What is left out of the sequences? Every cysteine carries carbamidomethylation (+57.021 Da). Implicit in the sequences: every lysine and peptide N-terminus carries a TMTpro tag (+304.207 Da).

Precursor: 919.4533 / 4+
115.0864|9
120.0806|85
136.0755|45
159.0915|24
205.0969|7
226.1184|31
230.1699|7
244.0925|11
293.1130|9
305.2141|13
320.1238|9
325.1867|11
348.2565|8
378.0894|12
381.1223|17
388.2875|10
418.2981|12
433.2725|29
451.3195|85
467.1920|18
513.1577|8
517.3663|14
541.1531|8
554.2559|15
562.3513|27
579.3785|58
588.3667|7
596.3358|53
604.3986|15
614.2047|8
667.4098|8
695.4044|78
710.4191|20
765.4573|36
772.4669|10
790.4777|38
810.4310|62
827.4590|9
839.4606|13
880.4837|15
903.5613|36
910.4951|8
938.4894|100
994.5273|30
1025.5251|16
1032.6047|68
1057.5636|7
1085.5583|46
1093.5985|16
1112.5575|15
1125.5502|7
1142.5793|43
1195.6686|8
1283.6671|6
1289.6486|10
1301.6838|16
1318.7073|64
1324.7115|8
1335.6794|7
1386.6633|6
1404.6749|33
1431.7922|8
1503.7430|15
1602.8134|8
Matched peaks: y1 +K 451.3195 | y2 +Q 579.3785 | y3 +W 765.4573 | y4 +D 880.4837 | y5 +N 994.5273 | y6 +V 1093.5985 | y8 +PQ 1318.7073 | y9 +L 1431.7922 | b1 +Q 433.2725 | b2 +Y 596.3358 | b3 +V 695.4044 | b4 +D 810.4310 | b5 +Q 938.4894 | b6 +F 1085.5583 | b7 +G 1142.5793 | b8 +F 1289.6486 | b9 +D 1404.6749 | b10 +V 1503.7430 | b11 +V 1602.8134 | y2-NH3 562.3513 | y8-NH3 1301.6838 | b7-NH3 1125.5502 | b9-H2O 1386.6633 | a3 667.4098 | a5 910.4951 | a6 1057.5636 | FG internal 205.0969 | PQ internal 226.1184 | DQ internal 244.0925 | GFD internal 320.1238 | PQV internal 325.1867 | CCG internal 378.0894 | CGY internal 381.1223 | FGFD internal 467.1920 | CCGY internal 541.1531 | PQVND internal 554.2559 | Imm-F 120.0806 | Imm-Y 136.0755 | Imm-W 159.0915 | whole tag 305.2141
Proposed peptide: QYVDQFGFDVVTCCGYLPQVNDWQK
Confidence in the match: 0.99
Modified residues: only the fixed ones
Monoisotopic mass: 3673.7831 Da
Error: +0.3 ppm
Explained intensity: 76%
Cleavages seen: 19 of 24
Protein match: protein-ribulosamine 3-kinase (Fn3krp, F7F739)
Location: 664-688
Precursor neutral mass: 3673.784 Da
Residues the ladder does not order: T12-Y16, P18-Q19

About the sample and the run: The origin of the sample is Rattus norvegicus. The sample: material: hippocampus; time: aged (70 weeks old at start); tmt mix: ethanol gavage and water gavage rats; fraction: 17. The proteins underwent trypsin digestion. Which instrument? Q Exactive HF.